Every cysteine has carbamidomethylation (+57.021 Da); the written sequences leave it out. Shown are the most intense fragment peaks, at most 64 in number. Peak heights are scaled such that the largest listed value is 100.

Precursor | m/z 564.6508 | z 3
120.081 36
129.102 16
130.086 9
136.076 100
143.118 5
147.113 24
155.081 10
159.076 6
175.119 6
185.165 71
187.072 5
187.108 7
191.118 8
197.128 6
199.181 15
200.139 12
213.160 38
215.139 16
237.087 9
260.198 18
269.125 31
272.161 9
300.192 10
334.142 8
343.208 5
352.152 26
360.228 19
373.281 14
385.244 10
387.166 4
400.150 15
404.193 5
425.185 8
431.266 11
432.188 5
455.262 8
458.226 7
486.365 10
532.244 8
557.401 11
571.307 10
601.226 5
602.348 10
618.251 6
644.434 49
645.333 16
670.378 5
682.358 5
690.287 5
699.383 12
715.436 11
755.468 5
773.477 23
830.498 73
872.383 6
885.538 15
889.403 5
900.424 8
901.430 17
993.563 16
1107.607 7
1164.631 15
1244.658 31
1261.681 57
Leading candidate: VIFAPGNYGESALLIK
Posterior probability: 0.99
Modifications: none; Calculated mass: 1690.9294 Da; Explained intensity: 71%; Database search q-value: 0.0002; Specificity: one end was not made by the enzyme; Order taken from the database: V1-I2
Fragment ions:
* 136.076 = Y immonium
* 830.498 = y8
* 185.165 = a2
* 1261.681 = y12
* 644.434 = y6
* 213.160 = b2
* 120.081 = F immonium
* 269.125 = int. PGN
* 1244.658 = y12-NH3
* 147.113 = y1
* 773.477 = y7
* 360.228 = b3
* 260.198 = y2
* 993.563 = y9
* 129.102 = y1-H2O
* 1164.631 = y11
* 373.281 = y3
* 699.383 = b7
* 431.266 = b4
* 557.401 = y5
* 486.365 = y4
* 385.244 = int. SALL
* 155.081 = int. PG
* 130.086 = y1-NH3
* 272.161 = int. SAL
* 1107.607 = y10
* 618.251 = int. PGNYGE
* 159.076 = int. SA
* 682.358 = b7-NH3
* 755.468 = y7-H2O
* 187.072 = int. GE
* 432.188 = int. PGNY

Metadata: Enzyme used for proteolysis: trypsin. Measured on Orbitrap Exploris 480.